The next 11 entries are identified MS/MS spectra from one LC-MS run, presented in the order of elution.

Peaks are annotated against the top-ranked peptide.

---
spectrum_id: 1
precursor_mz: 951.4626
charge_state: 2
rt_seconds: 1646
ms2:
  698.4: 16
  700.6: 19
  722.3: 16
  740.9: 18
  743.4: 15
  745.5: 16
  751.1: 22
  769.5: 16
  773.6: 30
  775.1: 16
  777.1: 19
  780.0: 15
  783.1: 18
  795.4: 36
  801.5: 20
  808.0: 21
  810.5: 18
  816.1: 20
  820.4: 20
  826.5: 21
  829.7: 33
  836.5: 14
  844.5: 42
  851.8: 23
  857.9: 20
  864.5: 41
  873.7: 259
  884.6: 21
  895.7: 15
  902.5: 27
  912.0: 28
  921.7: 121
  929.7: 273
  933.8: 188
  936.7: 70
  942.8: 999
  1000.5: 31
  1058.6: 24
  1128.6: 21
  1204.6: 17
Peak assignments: {"y8": 773.6, "y15(2+)": 801.5, "b8-18": 826.5, "b8": 844.5, "y9-18": 884.6, "y9": 902.5, "prec-18(2+)": 942.8, "b9": 1000.5, "y10": 1058.6}
Best match: SRGQSQAEREGTGSAQPR (confidence 0.90)

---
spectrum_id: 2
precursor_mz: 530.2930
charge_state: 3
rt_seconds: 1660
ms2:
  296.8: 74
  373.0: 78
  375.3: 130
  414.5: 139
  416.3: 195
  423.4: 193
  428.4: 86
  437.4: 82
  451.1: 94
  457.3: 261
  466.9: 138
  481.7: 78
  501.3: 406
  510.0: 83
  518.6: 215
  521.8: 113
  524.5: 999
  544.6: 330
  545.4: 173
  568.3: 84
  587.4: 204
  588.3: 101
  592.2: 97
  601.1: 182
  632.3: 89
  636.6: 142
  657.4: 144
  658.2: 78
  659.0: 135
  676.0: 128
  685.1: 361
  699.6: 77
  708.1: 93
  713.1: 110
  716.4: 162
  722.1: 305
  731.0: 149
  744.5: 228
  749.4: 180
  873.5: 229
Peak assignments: {"y7(2+)": 373.0, "b7-18(2+)": 414.5, "y4": 416.3, "b7(2+)": 423.4, "y8-18(2+)": 428.4, "y8(2+)": 437.4, "b8(2+)": 466.9, "b4 or y9(2+)": 501.3, "prec-18(3+)": 524.5, "y10(2+)": 544.6, "b10(2+)": 587.4, "y6": 657.4, "b13-18(2+)": 713.1, "b6": 716.4, "b13(2+)": 722.1, "y13(2+)": 731.0, "y7": 744.5, "y8": 873.5}
Best match: QRTDSKESLKPATK (confidence 0.99)

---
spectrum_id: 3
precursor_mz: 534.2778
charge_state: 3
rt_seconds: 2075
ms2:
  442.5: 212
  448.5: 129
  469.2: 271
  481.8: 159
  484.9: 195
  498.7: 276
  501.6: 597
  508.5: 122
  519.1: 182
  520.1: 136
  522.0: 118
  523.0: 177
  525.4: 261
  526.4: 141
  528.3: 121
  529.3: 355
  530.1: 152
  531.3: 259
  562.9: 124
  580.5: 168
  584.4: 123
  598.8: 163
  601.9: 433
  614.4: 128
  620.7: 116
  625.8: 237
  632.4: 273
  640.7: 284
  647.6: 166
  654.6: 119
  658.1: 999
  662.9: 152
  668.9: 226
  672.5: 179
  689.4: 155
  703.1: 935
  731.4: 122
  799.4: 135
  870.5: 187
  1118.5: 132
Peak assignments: {"y12(3+)": 481.8, "y5-18": 614.4, "y5": 632.4, "y11(2+)": 658.1, "y6": 731.4, "b8": 870.5, "y9": 1118.5}
Best match: TGKPVEEEVVDKDR (confidence 0.90)

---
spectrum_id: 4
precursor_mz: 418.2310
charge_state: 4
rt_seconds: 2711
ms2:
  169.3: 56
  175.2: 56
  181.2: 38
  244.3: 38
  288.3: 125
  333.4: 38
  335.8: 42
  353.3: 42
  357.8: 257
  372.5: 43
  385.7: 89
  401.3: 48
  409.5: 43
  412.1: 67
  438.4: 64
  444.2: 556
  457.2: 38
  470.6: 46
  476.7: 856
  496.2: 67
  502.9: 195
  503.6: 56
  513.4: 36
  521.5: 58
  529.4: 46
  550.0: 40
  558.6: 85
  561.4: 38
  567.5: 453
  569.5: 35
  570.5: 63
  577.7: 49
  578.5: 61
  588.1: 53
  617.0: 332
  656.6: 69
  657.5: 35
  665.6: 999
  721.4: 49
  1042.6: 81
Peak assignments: {"y1": 175.2, "b3": 244.3, "y2": 288.3, "b11(3+)": 385.7, "b5": 438.4, "y11(3+)": 444.2, "y12(3+)": 476.7, "y8(2+)": 502.9, "y9-18(2+)": 558.6, "y9(2+)": 567.5, "y10(2+)": 617.0, "y11(2+)": 665.6}
Best match: GGEPPVEFGRKVEIR (confidence 0.99)

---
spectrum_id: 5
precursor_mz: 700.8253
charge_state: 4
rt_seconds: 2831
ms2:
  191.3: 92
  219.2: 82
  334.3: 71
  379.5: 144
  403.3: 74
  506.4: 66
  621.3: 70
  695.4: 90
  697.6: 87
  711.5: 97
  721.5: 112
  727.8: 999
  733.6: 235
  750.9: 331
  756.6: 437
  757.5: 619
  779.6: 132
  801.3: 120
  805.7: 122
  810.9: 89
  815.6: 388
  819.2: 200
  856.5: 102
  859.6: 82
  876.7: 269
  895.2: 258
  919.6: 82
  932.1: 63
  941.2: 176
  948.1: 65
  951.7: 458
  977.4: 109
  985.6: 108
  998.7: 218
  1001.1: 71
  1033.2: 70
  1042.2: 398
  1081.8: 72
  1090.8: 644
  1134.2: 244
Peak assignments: {"a2": 191.3, "b2": 219.2, "b3": 334.3, "y6(2+)": 379.5, "a5": 506.4, "b6": 621.3, "y18(3+)": 695.4, "y19(3+)": 727.8, "y20(3+)": 756.6, "y6": 757.5, "b15(2+)": 801.3, "y14(2+)": 819.2, "y7": 856.5, "y15(2+)": 876.7, "y16-18(2+)": 932.1, "y16(2+)": 941.2, "y8": 985.6, "y17(2+)": 998.7, "y18-18(2+)": 1033.2, "y18(2+)": 1042.2, "y19-18(2+)": 1081.8, "y19(2+)": 1090.8, "y20(2+)": 1134.2}
Best match: FADSLSPSDEDGESYSKEVPEVEKR (confidence 0.99)

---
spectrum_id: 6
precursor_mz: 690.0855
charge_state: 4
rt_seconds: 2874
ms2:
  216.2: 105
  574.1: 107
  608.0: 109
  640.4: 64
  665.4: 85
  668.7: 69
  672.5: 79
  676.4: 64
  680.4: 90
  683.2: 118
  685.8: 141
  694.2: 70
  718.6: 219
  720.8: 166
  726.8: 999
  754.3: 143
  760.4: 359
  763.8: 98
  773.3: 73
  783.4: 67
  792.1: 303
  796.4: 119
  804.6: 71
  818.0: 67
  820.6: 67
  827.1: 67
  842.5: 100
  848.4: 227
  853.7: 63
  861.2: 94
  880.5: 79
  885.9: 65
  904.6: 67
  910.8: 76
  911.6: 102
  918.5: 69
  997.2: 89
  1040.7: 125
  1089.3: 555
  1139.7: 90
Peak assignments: {"b2": 216.2, "y15(3+)": 574.1, "y16(3+)": 608.0, "y12(2+)": 683.2, "prec-18(4+)": 685.8, "y19(3+)": 694.2, "y13(2+)": 718.6, "y20(3+)": 726.8, "y21(3+)": 760.4, "b15-18(2+)": 773.3, "y14(2+)": 792.1, "y23(3+)": 848.4, "y16(2+)": 910.8, "y18(2+)": 997.2, "y19(2+)": 1040.7, "y20(2+)": 1089.3, "y21(2+)": 1139.7}
Best match: SKYTTPSGDTHFAAVTQFEATDARR (confidence 0.90)

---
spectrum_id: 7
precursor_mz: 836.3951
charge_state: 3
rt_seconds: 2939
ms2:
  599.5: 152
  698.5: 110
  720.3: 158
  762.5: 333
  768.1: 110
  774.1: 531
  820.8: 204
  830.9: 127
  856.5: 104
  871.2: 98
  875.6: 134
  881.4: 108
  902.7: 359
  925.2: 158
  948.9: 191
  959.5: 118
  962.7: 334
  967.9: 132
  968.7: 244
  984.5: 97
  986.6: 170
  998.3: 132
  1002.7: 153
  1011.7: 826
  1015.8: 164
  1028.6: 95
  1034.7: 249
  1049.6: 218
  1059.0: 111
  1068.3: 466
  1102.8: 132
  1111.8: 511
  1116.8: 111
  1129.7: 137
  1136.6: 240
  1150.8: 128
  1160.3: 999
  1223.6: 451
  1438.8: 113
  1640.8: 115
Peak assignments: {"y5": 599.5, "y13(2+)": 720.3, "y6": 762.5, "y15(2+)": 820.8, "y7": 875.6, "y16(2+)": 902.7, "y8": 962.7, "y17(2+)": 967.9, "y18-18(2+)": 1002.7, "y18(2+)": 1011.7, "y9": 1049.6, "y19(2+)": 1068.3, "y20-18(2+)": 1102.8, "y20(2+)": 1111.8, "y10": 1136.6, "y21(2+)": 1160.3, "y11": 1223.6, "y13": 1438.8, "y15": 1640.8}
Best match: STPSLSMYSDSKSSSSLYQQAPR (confidence 0.99)

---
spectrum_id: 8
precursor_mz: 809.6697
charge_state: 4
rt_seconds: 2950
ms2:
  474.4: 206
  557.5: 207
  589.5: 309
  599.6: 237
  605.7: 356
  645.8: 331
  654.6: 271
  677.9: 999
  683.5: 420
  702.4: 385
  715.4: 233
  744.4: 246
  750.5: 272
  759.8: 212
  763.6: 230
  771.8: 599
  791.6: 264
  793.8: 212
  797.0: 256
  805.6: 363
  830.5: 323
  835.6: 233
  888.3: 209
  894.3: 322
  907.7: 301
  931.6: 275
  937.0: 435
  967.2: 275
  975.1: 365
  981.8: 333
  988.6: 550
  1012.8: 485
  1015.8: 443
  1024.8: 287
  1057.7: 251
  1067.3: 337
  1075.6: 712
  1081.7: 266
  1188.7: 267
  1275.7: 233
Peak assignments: {"y4": 474.4, "b15(3+)": 557.5, "y5 or b11(2+)": 589.5, "b18(3+)": 654.6, "b19(3+)": 683.5, "y6": 702.4, "b14(2+)": 771.8, "prec-18(4+)": 805.6, "y7": 830.5, "b15(2+)": 835.6, "b17(2+)": 907.7, "y8": 931.6, "y9": 988.6, "b19(2+)": 1024.8, "y10-18": 1057.7, "y10": 1075.6, "y11": 1188.7, "y12": 1275.7}
Best match: GSPTRQTPPVRNLHQSGFSLSGTQIDEGIR (confidence 0.90)

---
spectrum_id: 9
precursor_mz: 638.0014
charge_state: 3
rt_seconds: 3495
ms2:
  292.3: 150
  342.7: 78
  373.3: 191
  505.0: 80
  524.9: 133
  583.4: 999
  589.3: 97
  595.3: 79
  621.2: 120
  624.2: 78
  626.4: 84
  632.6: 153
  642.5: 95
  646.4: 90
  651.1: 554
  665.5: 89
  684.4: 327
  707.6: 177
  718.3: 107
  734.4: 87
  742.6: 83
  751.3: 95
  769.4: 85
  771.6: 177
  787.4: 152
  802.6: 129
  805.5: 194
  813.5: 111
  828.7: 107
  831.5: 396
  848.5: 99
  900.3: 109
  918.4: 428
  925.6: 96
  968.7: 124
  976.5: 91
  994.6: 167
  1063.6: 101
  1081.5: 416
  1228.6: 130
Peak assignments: {"y5(2+)": 292.3, "y6(2+)": 342.7, "y3": 373.3, "y5": 583.4, "b5": 589.3, "b11(2+)": 665.5, "y6": 684.4, "b6": 718.3, "b7-18": 787.4, "b7": 805.5, "y7-18": 813.5, "y7": 831.5, "b8": 918.4, "y8-18": 976.5, "y8": 994.6, "b9": 1081.5, "b10": 1228.6}
Best match: KMESLESLYFTPIPTR (confidence 0.99)

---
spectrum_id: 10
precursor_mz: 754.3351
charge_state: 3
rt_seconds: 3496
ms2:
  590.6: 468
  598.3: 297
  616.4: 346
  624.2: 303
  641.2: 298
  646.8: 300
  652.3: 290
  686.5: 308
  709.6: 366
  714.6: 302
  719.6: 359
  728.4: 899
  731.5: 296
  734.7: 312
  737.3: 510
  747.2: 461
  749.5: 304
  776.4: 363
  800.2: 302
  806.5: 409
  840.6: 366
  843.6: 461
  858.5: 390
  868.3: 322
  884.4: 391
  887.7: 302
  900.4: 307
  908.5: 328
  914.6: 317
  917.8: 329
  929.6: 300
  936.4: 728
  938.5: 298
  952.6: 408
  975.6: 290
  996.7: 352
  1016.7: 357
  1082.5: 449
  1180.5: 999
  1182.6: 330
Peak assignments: {"y6-18": 598.3, "y6": 616.4, "y12(2+)": 728.4, "y7": 776.4, "b7": 806.5, "y8": 936.4, "y10": 1180.5}
Best match: GWAKFTDFQPFC(+57.02)C(+57.02)SEAGPR (confidence 0.90)

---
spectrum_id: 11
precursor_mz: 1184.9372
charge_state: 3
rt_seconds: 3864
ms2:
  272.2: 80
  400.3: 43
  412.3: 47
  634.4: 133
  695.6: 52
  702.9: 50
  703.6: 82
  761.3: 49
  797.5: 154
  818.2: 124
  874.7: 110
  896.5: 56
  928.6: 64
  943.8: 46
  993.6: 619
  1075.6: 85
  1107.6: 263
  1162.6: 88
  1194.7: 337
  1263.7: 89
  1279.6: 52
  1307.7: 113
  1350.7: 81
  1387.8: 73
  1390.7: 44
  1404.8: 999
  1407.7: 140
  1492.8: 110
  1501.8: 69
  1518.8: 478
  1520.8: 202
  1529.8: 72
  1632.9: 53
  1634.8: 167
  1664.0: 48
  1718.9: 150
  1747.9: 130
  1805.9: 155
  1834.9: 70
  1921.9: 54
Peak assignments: {"y2": 272.2, "y3": 400.3, "y5": 634.4, "y12(2+)": 702.9, "b14(2+)": 761.3, "y6": 797.5, "b15(2+)": 818.2, "b16(2+)": 874.7, "y7": 896.5, "b8": 928.6, "y8": 993.6, "b9": 1075.6, "y9": 1107.6, "b10": 1162.6, "y10": 1194.7, "b11": 1263.7, "y11": 1307.7, "b12": 1350.7, "y12-17": 1387.8, "b13-17": 1390.7, "y12": 1404.8, "b13": 1407.7, "a14": 1492.8, "y13-17": 1501.8, "y13": 1518.8, "b14": 1520.8, "b15": 1634.8, "y30(2+)": 1664.0, "y15": 1718.9, "b16": 1747.9, "y16": 1805.9, "b17": 1834.9, "b18": 1921.9}
Best match: LLEGEETRFSTSGINISSLNPLSNPVYSFQPR (confidence 0.99)

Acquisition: Organism of origin: Pogona vitticeps. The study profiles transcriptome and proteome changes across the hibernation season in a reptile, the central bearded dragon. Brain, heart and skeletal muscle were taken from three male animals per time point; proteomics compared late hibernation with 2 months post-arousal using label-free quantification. Proteins were cut into peptides with trypsin. The instrument was Orbitrap Fusion Lumos. Expect fragment mass errors of up to 0.5 m/z.